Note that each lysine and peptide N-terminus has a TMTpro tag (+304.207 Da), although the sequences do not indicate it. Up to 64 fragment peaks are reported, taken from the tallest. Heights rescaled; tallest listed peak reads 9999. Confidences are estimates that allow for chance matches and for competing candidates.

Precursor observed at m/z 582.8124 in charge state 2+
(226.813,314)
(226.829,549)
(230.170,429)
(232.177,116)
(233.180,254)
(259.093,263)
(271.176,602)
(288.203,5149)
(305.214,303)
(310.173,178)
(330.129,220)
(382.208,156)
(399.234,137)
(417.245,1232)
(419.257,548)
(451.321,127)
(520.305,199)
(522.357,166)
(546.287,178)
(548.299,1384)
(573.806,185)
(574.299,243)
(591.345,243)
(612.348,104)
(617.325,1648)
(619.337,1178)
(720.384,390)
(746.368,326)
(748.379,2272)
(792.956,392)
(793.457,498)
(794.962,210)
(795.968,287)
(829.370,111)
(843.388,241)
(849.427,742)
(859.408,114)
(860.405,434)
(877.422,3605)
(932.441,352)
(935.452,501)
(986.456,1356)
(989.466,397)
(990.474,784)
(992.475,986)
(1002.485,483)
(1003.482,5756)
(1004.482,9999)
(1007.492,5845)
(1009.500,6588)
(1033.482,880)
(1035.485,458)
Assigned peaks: 288.203 = y_2 +IR, 417.245 = y_3 +E, 546.287 = y_4 +E, 617.325 = y_5 +A, 746.368 = y_6 +E, 419.257 = b_1 +N, 548.299 = b_2 +E, 619.337 = b_3 +A, 748.379 = b_4 +E, 877.422 = b_5 +E, 271.176 = y_2-NH3, 399.234 = y_3-H2O, 859.408 = b_5-H2O, 520.305 = a_2, 591.345 = a_3, 720.384 = a_4, 849.427 = a_5, 573.806 = precursor-H2O²⁺, 574.299 = precursor-NH3²⁺, 330.129 = internal EAE, 305.214 = cleaved tag
Interpretation: NEAEEIR
Confidence: 0.99
Mods: only the fixed ones
Precursor mass error: -0.4 ppm
Intensity explained: 35%
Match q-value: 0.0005
Taxon: Bdellovibrio bacteriovorus

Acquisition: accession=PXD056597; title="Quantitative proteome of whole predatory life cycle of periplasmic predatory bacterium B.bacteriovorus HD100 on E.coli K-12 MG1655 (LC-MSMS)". The sample is from Bdellovibrio bacteriovorus HD100. The sample: strain: HD100 and K-12 MG1655; material: cell pellet; genotype: wild type; medium: Ca/HEPES buffer. The protease here was trypsin. The spectra were recorded on Orbitrap Fusion Lumos.